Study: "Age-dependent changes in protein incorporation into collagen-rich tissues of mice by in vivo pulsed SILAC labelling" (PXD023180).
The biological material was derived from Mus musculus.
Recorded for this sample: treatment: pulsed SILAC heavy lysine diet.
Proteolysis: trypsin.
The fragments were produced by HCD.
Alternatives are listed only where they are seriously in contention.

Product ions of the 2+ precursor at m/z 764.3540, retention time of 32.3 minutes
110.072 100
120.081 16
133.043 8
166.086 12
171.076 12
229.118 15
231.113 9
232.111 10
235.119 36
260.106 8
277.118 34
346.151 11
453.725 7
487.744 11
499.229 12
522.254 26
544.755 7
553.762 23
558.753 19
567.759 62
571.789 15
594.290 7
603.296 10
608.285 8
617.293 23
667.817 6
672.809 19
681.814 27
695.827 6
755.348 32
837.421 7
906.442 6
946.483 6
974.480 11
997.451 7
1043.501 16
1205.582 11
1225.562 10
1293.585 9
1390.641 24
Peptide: HPERPGASAAC[Carbamidomethyl]VEF
P(correct): 0.90
Lower-ranked matches: none close
Explained intensity: 73%; Cleavages seen: 6 of 13; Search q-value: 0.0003; Protein: Cartilage intermediate layer protein 2 (Cilp2, D3Z7H8); Taxon: Mus musculus; Neutral mass: 1526.693 Da; Order taken from the database: E3-A10
Explained peaks: 166.086 -> y(1), 1293.585 -> y(12), 1390.641 -> y(13), 695.827 -> y(13)(2+), 235.119 -> b(2), 974.480 -> b(10), 487.744 -> b(10)(2+), 567.759 -> b(11)(2+), 617.293 -> b(12)(2+), 681.814 -> b(13)(2+), 277.118 -> y(2)-H2O, 346.151 -> b(3)-H2O, 558.753 -> b(11)-H2O(2+), 608.285 -> b(12)-H2O(2+), 672.809 -> b(13)-H2O(2+), 946.483 -> a(10), 755.348 -> precursor-H2O(2+), 229.118 -> int(VE), 232.111 -> int(C[Carbamidomethyl]V-CO), 260.106 -> int(C[Carbamidomethyl]V), 110.072 -> H immonium, 120.081 -> F immonium, 133.043 -> C(cam) immonium